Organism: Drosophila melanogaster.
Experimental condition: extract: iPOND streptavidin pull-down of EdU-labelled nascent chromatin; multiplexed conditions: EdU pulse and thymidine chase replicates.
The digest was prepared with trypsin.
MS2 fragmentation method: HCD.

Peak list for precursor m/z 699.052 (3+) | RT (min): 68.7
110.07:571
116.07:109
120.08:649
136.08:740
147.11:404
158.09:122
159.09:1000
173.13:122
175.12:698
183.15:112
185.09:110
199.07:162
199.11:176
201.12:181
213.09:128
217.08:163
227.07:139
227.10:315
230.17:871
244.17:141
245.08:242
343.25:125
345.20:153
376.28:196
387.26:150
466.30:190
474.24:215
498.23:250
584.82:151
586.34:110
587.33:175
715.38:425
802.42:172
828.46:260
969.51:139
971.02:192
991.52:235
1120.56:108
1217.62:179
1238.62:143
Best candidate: [+229.1629]-DEIQSLYEDK[+229.1629]IQR [99%]
Modifications: a TMT 6/10/11-plex tag on the N-terminus and a TMT 6/10/11-plex tag on K10 | Molecular formula: C86[13C]8H153N21[15N]2O30 | Monoisotopic mass: 2094.1363 Da | Intensity explained: 35% | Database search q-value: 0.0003 | Protein: Lamin Dm0 (Lam, P08928) | Location: 284-296 | Organism: Drosophila melanogaster
Fragment annotation: 136.08 (imm Y), 158.09 (y1-NH3), 175.12 (y1), 230.17 (tag ion), 345.20 (b1), 387.26 (y4++), 474.24 (b2), 587.33 (b3), 715.38 (b4), 802.42 (b5)